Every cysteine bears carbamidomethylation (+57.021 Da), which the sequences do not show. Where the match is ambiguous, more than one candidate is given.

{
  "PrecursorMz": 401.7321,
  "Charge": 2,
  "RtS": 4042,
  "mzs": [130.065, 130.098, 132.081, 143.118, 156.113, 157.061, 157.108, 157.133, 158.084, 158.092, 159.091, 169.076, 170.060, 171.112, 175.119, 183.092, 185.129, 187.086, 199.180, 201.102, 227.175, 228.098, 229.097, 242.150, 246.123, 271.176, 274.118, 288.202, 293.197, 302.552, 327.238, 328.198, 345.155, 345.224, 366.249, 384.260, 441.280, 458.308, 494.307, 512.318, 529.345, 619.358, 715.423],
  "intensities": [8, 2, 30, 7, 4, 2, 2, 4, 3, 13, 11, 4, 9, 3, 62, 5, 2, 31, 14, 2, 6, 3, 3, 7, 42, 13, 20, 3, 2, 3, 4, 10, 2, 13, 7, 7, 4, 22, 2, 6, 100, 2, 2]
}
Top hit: SWALGIR
Probability correct: 99%
Chemical formula: C37H59N11O9; Theoretical neutral mass: 801.4497 Da; Bonds covered: 6 of 6; Residues whose order the peaks leave open: none
Ion assignments:
ion	m/z
int(LG-CO)	143.118
y1-H2O	157.108
int(AL-CO)	157.133
y1-NH3	158.092
imm(W)	159.091
int(LG)	171.112
y1	175.119
int(AL)	185.129
int(ALG)	242.150
a2	246.123
y2-NH3	271.176
b2	274.118
y2	288.202
y3-NH3	328.198
b3	345.155
y3	345.224
y4-NH3	441.280
y4	458.308
y5-NH3	512.318
y5	529.345
y6	715.423

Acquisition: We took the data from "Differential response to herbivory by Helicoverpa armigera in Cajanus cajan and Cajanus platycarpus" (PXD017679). This sample is of Cajanus cajan origin. Experimental condition: material: leaf. The proteins were cleaved with trypsin. Recorded on Q Exactive HF.